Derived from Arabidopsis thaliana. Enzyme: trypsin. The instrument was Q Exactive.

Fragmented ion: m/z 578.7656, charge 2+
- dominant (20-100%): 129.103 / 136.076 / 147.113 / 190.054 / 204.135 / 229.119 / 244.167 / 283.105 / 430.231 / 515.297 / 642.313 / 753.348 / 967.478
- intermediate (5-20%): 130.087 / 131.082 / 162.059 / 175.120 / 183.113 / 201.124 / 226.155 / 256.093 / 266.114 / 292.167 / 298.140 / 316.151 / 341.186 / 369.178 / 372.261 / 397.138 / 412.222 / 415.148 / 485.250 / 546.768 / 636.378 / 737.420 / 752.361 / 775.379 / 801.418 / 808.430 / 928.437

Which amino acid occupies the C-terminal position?
Residue: lysine (K).

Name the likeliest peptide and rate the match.
[+42.0106]-M[+15.9949]DDTTYKPK, 0.99

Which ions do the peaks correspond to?
y1 147.113, y2 244.167, y3 372.261, y5 636.378, y6 737.420, y8 967.478, b1 190.054, y1-H2O 129.103, y1-NH3 130.087, y2-H2O 226.155, a1 162.059, prec-CH4SO 2+ 546.768, imm(Y) 136.076

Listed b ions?
b1.

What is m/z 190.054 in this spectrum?
m/z 190.054: b1, the first residue (M), charge 1+.

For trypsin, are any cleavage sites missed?
No missed sites.